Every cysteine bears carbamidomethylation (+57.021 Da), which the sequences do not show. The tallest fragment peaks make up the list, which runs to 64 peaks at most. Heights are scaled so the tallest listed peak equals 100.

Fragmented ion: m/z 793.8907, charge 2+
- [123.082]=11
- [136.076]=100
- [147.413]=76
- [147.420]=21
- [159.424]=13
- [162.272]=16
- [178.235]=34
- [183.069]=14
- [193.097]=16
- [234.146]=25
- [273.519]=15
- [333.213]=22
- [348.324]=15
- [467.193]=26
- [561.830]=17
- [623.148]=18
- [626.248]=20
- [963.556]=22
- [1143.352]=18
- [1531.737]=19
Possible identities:
- [Gln->pyro-Glu]-QYGYEDFIAALVSK - 60%
Neutral mass: 1585.767 Da
Matched peaks: 136.076 is Imm-Y | 234.146 is y2 | 333.213 is y3 | 963.556 is y9

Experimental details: Organisms in this study: Spodoptera frugiperda and Trichoplusia ni. Experimental condition: strain: High Five; material: cells; extract: tryptic peptides, high pH reversed-phase prefractionated; method: MaxQuant Andromeda peak list, HCD FTMS. Proteolysis: trypsin. These are deconvoluted peaks, so an ion of higher charge, the precursor included, can appear at its 1+ m/z.